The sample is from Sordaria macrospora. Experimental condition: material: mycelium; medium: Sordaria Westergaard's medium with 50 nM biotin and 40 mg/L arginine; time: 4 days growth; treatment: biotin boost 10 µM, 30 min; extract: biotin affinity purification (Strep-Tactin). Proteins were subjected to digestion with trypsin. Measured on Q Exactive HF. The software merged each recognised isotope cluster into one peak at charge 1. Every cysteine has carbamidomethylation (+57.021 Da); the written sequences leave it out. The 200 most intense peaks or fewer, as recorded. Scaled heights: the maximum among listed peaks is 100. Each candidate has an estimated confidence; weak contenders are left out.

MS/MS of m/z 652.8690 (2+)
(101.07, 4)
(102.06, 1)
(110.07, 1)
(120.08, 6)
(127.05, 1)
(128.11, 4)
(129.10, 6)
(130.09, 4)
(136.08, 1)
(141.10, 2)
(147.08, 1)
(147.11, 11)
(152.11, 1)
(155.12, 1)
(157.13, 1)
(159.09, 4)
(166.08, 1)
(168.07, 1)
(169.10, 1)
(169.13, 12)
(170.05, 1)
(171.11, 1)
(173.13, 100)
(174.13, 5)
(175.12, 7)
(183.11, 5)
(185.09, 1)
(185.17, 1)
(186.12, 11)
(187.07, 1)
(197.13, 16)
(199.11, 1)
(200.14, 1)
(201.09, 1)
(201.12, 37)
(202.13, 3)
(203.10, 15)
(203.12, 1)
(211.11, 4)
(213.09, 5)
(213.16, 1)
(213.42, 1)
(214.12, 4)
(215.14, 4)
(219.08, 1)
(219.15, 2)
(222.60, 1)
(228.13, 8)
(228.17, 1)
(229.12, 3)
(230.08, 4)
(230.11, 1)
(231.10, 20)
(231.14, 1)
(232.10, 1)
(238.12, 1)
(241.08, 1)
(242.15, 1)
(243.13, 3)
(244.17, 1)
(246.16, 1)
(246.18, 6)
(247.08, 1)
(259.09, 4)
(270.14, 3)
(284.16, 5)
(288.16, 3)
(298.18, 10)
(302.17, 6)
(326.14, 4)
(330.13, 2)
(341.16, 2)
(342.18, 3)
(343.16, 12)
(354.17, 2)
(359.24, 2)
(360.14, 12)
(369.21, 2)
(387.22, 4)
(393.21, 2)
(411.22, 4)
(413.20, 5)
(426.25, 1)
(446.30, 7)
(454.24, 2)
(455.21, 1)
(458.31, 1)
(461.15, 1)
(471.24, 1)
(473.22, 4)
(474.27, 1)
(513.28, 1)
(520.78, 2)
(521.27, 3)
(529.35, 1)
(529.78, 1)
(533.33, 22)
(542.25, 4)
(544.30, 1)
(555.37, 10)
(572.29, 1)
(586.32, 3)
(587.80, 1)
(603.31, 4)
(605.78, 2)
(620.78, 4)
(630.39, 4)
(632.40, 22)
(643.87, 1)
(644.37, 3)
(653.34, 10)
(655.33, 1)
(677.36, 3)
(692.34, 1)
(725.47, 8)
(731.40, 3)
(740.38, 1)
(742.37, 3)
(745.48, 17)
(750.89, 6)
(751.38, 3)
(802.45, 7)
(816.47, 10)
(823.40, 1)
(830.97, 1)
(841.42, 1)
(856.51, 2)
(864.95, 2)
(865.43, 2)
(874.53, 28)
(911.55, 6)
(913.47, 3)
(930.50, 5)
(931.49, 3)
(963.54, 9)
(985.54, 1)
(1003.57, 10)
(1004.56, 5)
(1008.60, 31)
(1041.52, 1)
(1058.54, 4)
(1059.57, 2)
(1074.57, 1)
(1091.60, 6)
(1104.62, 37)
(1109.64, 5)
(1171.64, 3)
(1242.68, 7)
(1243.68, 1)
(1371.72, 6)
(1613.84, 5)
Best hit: SITEELVSSLVK
Match confidence: 99%
Other candidates: none
PTMs: none; Bonds covered: 9 of 11; Measured neutral mass: 1303.723 Da
What each peak is: 102.06 imm. E, 129.10 y1-H2O, 130.09 y1-NH3, 147.11 y1, 173.13 a2, 174.13 a2+i, 183.11 b2-H2O, 185.17 internal-LV-CO, 197.13 internal-IT-H2O, 201.12 b2, 202.13 b2+i, 203.10 internal-TE-CO, 213.09 internal-TE-H2O, 213.16 internal-LV, 215.14 internal-IT, 228.17 y2-H2O, 231.10 internal-TE, 232.10 internal-TE+i, 241.08 internal-EE-H2O, 243.13 internal-EL, 246.18 y2, 259.09 internal-EE, 270.14 internal-SSL-H2O, 284.16 b3-H2O, 288.16 internal-SSL, 302.17 b3, 360.14 internal-TEE, 387.22 internal-LVSS, 413.20 b4-H2O, 446.30 y4, 471.24 internal-EELV, 473.22 internal-ITEE, 533.33 y5, 542.25 b5-H2O, 544.30 y10-NH3(2+), 632.40 y6, 643.87 precursor-H2O(2+), 655.33 b6-H2O, 745.48 y7, 856.51 y8-H2O, 874.53 y8, 1003.57 y9, 1104.62 y10